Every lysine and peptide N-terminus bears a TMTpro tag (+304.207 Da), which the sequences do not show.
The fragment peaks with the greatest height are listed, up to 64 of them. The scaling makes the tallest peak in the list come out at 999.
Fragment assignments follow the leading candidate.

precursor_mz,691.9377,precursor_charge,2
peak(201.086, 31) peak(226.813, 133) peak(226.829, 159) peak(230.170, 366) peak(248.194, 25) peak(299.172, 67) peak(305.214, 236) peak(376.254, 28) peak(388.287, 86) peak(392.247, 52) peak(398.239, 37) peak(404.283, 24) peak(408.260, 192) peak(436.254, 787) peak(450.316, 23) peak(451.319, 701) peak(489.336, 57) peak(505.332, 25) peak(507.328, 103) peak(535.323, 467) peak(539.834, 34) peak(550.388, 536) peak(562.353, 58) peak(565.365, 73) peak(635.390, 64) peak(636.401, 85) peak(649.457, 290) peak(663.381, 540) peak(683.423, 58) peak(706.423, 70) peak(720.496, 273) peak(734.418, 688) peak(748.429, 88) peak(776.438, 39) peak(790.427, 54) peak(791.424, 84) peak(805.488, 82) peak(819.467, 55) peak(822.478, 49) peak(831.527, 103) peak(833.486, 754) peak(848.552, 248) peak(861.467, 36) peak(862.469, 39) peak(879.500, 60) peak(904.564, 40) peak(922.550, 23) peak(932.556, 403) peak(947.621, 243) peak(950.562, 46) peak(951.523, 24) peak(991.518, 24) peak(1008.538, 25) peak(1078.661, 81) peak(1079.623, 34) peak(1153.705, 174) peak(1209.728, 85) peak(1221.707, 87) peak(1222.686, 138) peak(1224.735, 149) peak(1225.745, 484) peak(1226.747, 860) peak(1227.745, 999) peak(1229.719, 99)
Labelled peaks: {"299.172": "int(VQA)", "305.214": "cleaved tag", "398.239": "int(VQAV)", "408.260": "a1", "436.254": "b1", "451.319": "y1", "507.328": "a2", "535.323": "b2", "550.388": "y2", "635.390": "a3", "649.457": "y3", "663.381": "b3", "683.423": "precursor-NH3++", "706.423": "a4", "720.496": "y4", "734.418": "b4", "805.488": "a5", "831.527": "y5-NH3", "833.486": "b5", "848.552": "y5", "904.564": "a6", "932.556": "b6", "947.621": "y6"}
Leading candidate: MVQAVVK, probability 0.99
Formula: C50[13C]14H113N11[15N]4O15S
Monoisotopic mass: 1381.8612 Da
Mass error: -0.3 ppm
Backbone bonds with an ion: 6 of 6
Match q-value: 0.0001
From protein: Chromosome partitioning protein (parB, Q6MGM0)
Position in protein: 263-269
Species: Bdellovibrio bacteriovorus
Precursor neutral mass: 1381.861 Da
Order not fixed by the main ion series: none

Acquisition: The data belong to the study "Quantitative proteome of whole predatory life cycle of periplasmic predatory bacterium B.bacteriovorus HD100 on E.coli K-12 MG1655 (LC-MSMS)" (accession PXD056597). The sample was obtained from Bdellovibrio bacteriovorus HD100. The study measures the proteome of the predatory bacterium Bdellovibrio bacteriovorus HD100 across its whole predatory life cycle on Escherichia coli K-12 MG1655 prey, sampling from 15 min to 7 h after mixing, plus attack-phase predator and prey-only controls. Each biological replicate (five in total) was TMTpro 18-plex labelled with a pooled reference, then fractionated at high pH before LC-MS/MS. The sample: strain: HD100 and K-12 MG1655; material: cell pellet; genotype: wild type; medium: Ca/HEPES buffer. Protease: trypsin. Acquired on Orbitrap Fusion Lumos.